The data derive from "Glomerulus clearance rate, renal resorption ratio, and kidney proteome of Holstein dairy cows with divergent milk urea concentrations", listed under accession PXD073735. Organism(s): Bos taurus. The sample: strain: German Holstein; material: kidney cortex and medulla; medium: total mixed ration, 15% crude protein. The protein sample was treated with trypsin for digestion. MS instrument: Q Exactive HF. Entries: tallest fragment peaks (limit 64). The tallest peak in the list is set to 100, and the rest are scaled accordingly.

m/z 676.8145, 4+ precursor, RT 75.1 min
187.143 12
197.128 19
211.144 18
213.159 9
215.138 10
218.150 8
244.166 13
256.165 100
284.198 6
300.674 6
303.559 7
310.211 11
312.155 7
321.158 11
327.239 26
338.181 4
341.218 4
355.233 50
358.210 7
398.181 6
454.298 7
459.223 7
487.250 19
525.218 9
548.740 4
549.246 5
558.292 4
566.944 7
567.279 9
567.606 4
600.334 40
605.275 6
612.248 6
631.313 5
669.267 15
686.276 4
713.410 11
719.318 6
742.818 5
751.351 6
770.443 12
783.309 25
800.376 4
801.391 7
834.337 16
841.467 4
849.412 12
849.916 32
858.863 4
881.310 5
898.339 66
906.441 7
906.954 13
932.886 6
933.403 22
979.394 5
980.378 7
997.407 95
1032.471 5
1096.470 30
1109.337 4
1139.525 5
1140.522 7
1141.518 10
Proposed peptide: NPWSM(ox)DENLMHISYEAGILENPK
Confidence: moderate
Alternative assignments: NPWSMDENLM(ox)HISYEAGILENPK, very low
Positional isomers that this scan does not fully resolve.
Protein's organism: Bos taurus
Peak labels under the best match: 244.17: y2, 300.67: y5 2+, 358.21: y3, 398.18: b3, 487.25: y4, 558.29: y10-H2O 2+, 600.33: y5, 686.28: b11 2+, 713.41: y6, 742.82: b12 2+, 770.44: y7, 801.39: y14 2+, 841.47: y8, 858.86: b14-H2O 2+, 906.44: y16-NH3 2+